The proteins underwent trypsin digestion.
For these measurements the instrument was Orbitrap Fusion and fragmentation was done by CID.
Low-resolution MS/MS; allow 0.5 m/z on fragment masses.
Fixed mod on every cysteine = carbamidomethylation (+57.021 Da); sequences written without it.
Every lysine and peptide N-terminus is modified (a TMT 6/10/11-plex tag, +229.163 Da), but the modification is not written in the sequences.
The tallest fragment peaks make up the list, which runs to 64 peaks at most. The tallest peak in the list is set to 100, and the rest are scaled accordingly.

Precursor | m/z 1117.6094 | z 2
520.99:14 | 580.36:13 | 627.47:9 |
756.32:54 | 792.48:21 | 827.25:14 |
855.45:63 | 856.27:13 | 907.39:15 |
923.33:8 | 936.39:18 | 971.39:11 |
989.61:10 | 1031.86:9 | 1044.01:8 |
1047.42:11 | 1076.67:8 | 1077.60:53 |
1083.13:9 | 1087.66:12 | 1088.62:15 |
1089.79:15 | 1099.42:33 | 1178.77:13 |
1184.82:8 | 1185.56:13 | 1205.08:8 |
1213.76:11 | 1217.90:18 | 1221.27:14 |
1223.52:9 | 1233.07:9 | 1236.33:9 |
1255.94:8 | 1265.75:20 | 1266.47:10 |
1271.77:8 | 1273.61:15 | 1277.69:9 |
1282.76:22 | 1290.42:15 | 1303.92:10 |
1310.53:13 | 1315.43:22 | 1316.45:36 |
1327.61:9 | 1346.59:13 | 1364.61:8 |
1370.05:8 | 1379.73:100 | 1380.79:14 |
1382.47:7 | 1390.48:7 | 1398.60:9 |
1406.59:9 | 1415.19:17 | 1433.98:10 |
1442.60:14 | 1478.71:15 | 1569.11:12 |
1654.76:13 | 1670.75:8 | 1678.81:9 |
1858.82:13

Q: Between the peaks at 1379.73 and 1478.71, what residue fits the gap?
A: Delta = 98.98; match: valine (V) (residue mass 99.07).

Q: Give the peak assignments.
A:
1379.73 y10
855.45 b7
756.32 b6
1282.76 y9
792.48 y5
907.39 y6
1478.71 y11
1442.60 b12
1380.79 y10 M+1
580.36 y3
1858.82 b16
856.27 b7 M+1
1654.76 b14
1678.81 y13
627.47 b5
1327.61 b11

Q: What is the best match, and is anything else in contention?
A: GPATAEVPYPDDLVGFK
How sure: very strong

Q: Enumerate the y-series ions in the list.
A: y3, y5, y6, y9, y10, y11 and y13.

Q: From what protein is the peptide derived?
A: Superkiller complex protein 2 (SKIC2, Q15477), residues 889 to 905.

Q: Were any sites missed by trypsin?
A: Count: 0.